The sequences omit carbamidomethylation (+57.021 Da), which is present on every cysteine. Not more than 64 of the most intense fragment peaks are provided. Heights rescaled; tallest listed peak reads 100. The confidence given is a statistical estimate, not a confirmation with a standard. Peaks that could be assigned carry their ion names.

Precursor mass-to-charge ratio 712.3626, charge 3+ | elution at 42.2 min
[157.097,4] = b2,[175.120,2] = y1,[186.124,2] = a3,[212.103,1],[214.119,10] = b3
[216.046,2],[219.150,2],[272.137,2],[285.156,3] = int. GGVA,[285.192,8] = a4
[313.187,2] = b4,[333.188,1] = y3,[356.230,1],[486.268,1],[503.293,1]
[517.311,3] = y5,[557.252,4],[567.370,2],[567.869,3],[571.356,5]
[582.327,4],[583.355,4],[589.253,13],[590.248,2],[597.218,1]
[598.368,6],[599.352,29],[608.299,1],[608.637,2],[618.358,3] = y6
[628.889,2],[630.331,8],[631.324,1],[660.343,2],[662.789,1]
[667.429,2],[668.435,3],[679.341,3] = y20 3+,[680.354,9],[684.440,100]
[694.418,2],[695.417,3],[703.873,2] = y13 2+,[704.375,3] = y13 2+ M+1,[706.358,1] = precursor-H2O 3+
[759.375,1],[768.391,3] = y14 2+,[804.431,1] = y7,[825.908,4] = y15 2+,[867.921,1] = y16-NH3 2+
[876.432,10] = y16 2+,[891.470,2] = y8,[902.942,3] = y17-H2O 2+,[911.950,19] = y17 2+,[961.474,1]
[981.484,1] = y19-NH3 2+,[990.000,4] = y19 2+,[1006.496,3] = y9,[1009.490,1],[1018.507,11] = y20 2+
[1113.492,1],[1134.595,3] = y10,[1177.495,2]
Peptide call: VGGVATDESGKKDSWTALASR [99%]
Formula: C90H147N27O33 | Monoisotopic mass: 2134.0655 Da | Mass error: +0.2 ppm | Bonds covered: 16 of 20 | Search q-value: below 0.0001 | Organism: Ectocarpus siliculosus | Order taken from the database: S9-K11, A17-L18, A19-S20

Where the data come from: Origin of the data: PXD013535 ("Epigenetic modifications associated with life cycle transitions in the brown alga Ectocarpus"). The origin of the sample is Ectocarpus siliculosus. Sample conditions: strain: Ec32; material: histones from isolated nuclei; extract: acid-extracted histones, SDS-PAGE gel band, protease digest. The digesting enzyme was trypsin. The peptide ions were fragmented by HCD; the mass spectrometer was Q Exactive HF-X.